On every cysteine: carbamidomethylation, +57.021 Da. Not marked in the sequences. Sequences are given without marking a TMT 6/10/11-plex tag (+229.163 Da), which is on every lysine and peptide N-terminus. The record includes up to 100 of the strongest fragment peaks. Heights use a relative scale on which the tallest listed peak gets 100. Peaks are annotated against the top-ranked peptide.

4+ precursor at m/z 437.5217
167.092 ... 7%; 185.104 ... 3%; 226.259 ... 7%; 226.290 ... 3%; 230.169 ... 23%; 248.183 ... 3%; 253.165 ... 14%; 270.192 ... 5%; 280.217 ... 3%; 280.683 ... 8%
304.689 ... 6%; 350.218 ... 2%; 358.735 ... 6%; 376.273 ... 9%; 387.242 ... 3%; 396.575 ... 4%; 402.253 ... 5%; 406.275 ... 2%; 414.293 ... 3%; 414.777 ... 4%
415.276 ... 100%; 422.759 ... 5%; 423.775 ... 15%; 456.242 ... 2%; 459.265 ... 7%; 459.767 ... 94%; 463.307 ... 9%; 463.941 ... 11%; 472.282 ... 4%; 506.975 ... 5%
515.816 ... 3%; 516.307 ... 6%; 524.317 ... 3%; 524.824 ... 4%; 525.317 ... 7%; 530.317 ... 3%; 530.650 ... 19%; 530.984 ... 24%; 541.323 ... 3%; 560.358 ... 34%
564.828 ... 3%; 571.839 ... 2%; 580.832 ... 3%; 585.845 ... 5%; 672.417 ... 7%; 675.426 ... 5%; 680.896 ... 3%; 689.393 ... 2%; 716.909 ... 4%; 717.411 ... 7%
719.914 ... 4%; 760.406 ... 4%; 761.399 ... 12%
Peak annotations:
mz,ion
376.273,y1+
463.307,y2+
560.358,y3+
280.683,y3++
415.276,y5++
580.832,y8++
358.735,b2++
402.253,b3++
459.767,b4++
516.307,b5++
396.575,b6+++
350.218,y4-NH3++
406.275,y5-H2O++
585.845,b6-NH3++
270.192,int(IR)
230.169,intact tag
Best match: KESDIRPSK (confidence 99%)
Mods: only the fixed ones | Monoisotopic mass: 1746.0608 Da | Error: -1.8 ppm | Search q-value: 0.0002 | Protein match: [F-actin]-monooxygenase MICAL2 (MICAL2, O94851) | Precursor neutral mass: 1746.058 Da

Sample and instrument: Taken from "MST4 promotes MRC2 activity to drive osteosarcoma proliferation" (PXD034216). Sampled organism(s): Homo sapiens. Proteins were digested with trypsin. The peptide ions were fragmented by HCD; the mass spectrometer was Orbitrap Fusion.